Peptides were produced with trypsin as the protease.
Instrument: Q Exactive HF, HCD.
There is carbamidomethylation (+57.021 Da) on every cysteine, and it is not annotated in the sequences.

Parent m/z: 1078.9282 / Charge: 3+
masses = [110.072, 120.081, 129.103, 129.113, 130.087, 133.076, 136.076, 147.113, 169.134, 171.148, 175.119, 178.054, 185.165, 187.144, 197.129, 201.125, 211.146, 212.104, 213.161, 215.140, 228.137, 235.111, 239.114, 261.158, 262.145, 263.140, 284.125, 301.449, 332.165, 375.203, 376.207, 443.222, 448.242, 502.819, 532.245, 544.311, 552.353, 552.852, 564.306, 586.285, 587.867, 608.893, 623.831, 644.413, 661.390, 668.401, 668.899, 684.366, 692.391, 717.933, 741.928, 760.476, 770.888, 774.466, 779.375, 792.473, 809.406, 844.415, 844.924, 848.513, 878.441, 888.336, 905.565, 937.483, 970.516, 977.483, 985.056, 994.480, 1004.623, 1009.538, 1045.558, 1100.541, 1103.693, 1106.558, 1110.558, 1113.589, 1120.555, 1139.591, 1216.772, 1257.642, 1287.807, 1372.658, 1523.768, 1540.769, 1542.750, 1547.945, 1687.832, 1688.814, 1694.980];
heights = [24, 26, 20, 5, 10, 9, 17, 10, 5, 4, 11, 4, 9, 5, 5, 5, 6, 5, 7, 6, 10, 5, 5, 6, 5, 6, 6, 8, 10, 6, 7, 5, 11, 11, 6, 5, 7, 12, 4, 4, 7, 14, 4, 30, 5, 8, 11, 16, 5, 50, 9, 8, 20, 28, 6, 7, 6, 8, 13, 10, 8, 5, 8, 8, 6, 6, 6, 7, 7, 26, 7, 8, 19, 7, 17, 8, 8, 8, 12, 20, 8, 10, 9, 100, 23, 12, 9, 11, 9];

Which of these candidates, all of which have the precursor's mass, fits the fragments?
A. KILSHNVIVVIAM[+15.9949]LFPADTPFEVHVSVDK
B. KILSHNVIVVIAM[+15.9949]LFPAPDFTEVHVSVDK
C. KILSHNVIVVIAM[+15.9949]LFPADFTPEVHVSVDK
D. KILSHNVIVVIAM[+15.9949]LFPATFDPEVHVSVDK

C

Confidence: 99%
Peak annotations: y1 147.113; y2 262.145; y4 448.242; y6 684.366; y9 1009.538; y10 1110.558; y11 1257.642; y12 1372.658; y14 1540.769; y14++ 770.888; y15 1687.832; y15++ 844.415; b7 792.473; b8 905.565; b9 1004.623; b9++ 502.819; b10 1103.693; b10++ 552.353; b11 1216.772; b11++ 608.893; b12 1287.807; b12++ 644.413; b13++ 717.933; b14 1547.945; b14++ 774.466; b15 1694.980; y1-H2O 129.103; y1-NH3 130.087; y14-NH3 1523.768; b3-H2O++ 169.134; VI-CO internal 185.165; LS internal 201.125; VI internal 213.161; LF internal 261.158; PAD internal 284.125; IAM[+15.9949] internal 332.165; H immonium 110.072; F immonium 120.081; y15++ iso1 844.924